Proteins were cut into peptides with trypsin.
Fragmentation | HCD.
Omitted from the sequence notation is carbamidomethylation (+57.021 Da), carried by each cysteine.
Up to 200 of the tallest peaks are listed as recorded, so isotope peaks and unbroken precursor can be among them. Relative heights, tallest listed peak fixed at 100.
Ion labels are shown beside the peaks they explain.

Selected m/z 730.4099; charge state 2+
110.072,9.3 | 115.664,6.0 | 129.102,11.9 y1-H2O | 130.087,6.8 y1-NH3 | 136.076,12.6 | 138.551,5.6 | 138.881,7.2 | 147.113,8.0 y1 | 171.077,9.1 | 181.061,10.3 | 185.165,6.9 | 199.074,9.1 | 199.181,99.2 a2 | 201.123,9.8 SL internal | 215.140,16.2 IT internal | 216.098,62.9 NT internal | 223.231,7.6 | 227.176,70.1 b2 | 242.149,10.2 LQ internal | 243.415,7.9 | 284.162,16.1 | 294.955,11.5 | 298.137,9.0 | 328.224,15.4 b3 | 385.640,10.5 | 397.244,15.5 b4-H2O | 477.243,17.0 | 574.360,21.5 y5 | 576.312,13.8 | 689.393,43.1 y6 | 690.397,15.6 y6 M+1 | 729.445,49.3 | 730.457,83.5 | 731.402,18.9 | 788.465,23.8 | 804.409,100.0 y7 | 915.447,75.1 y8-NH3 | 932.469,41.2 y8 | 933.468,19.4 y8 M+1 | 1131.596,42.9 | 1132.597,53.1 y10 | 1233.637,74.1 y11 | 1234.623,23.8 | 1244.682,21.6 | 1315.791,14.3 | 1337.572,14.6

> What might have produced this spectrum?
1. LITSLQN[+0.9840]DINTVK: 0.98

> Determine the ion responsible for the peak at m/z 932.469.
mz=932.469; ion=y8; description=the last 8 residues (QNDINTVK), charge 1+

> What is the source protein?
Coiled-coil domain-containing protein 83 (CCDC83, Q8IWF9), residues 151 to 163.

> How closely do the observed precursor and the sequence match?
Error +8.4 ppm vs. calculated m/z 730.4038.